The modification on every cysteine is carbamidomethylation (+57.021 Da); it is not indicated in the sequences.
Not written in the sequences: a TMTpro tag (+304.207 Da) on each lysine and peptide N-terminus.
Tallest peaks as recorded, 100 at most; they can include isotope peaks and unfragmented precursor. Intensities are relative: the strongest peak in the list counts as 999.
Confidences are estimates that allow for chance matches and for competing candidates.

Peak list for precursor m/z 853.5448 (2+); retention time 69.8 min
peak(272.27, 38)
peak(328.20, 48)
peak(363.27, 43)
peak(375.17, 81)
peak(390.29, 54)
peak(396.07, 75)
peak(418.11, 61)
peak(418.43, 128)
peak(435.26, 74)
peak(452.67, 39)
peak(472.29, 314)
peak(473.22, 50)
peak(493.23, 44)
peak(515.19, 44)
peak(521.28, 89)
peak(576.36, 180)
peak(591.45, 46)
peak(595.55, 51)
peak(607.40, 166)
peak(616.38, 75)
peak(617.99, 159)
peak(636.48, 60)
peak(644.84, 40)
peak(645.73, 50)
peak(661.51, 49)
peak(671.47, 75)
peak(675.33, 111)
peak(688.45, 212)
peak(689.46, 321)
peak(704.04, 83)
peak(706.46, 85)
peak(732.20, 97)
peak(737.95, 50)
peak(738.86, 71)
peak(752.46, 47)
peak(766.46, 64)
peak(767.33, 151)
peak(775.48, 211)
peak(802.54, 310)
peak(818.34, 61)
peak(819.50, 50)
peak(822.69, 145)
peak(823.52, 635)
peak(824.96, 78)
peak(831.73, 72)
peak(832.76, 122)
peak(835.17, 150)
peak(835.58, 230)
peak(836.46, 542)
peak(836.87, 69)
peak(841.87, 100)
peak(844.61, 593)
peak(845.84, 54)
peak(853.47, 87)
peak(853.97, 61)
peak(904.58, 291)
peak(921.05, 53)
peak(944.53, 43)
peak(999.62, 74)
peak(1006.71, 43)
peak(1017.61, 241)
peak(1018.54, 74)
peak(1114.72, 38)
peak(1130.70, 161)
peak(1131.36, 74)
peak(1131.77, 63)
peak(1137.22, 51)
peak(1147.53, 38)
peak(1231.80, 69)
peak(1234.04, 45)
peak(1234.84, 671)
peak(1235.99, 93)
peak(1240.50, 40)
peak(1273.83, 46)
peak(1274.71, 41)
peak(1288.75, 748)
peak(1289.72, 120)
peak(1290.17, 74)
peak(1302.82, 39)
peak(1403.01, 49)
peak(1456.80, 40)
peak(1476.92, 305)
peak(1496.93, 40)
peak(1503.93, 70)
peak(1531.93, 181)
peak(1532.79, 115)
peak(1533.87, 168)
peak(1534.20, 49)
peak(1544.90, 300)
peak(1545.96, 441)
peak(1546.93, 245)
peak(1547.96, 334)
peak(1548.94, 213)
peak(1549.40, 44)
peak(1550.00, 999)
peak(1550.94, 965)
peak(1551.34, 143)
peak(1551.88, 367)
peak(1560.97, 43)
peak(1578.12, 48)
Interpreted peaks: 375.17 is y_3 +AER | 472.29 is y_4 +P | 904.58 is y_5 +K | 1017.61 is y_6 +L | 1130.70 is y_7 +L | 1231.80 is y_8 +T | 616.38 is y_8^2+ | 1288.75 is y_9 +G | 418.43 is b_1 +L | 576.36 is b_3 +GT | 689.46 is b_4 +L | 802.54 is b_5 +L | 1234.84 is b_6 +K | 617.99 is b_6^2+ | 1403.01 is b_8 +PA | 1531.93 is b_9 +E | 999.62 is y_6-18 | 607.40 is y_8-18^2+ | 671.47 is b_4-18 | 390.29 is a_1 | 661.51 is a_4 | 1503.93 is a_9 | 844.61 is prec-18^2+ | 473.22 is y_4 isotope | 1018.54 is y_6 isotope | 1235.99 is b_6 isotope | 1289.72 is y_9 isotope | 1532.79 is b_9 isotope
Putative peptide: LGTLLKPAER (prob. 0.99)
Molecular formula: C65[13C]14H138N16[15N]4O20; Monoisotopic mass: 1705.0747 Da; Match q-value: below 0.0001; Protein match: Glutathione hydrolase proenzyme (KY5_6696, A0A291QJS0); Protein positions: 149-158; Species: Streptomyces formicae; Observed mass: 1705.075 Da; Order not fixed by the main ion series: none

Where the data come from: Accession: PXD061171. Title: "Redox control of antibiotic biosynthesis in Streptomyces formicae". The material is from Streptomyces formicae. Experimental condition: material: whole-cell biomass; medium: SFM agar; time: 5 days growth. Peptides were produced with trypsin as the protease. Mass spectrometer Orbitrap Eclipse, fragmentation CID. MS2 resolution: low (0.5 m/z tolerance).